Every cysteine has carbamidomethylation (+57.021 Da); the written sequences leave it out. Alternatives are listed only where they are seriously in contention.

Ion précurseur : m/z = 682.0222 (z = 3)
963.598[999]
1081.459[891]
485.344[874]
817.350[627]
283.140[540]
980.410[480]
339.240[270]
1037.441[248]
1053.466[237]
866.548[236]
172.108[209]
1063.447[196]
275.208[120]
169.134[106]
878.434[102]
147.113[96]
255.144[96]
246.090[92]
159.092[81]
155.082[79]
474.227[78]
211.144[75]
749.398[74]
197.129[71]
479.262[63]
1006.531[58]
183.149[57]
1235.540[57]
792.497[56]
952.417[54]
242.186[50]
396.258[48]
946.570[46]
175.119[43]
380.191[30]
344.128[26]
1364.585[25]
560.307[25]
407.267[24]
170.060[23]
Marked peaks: 963.598 -> y9+; 1081.459 -> b8+; 485.344 -> y4+; 817.350 -> b6+; 283.140 -> PGQ internal; 980.410 -> b7+; 339.240 -> PLK internal; 1053.466 -> a8+; 866.548 -> y8+; 1063.447 -> b8-H2O+; 275.208 -> y2+; 169.134 -> PV-CO internal; 147.113 -> y1+; 159.092 -> imm. W; 155.082 -> PG internal; 474.227 -> b3+; 211.144 -> PL internal; 197.129 -> PV internal; 479.262 -> PGQPV internal; 183.149 -> PL-CO internal; 1235.540 -> b10+; 792.497 -> y7-NH3+; 952.417 -> a7+; 242.186 -> LK internal; 946.570 -> y9-NH3+; 380.191 -> PGQP internal; 344.128 -> PMD internal; 407.267 -> PVPL internal
What it could be:
1. WMRPMDYTPGQPVPLKK	99%
PTMs: none; Error: +0.7 ppm; Intensity explained: 86%; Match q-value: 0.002; Measured neutral mass: 2043.045 Da; Termini: one end was not made by the enzyme; Order not shown by the fragments: W1-R3, P4-D6, Q11-V13, P14-L15

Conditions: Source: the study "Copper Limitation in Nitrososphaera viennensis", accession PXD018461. The origin of the sample is Nitrososphaera viennensis EN76. Sample details: strain: EN76; material: cells; treatment: copper limitation (TETA chelator); time: 13 days; extract: TRIzol protein extract. Digest: trypsin. The measurements were made on Q Exactive Plus. Note that fragments of known charge are reported as if singly charged.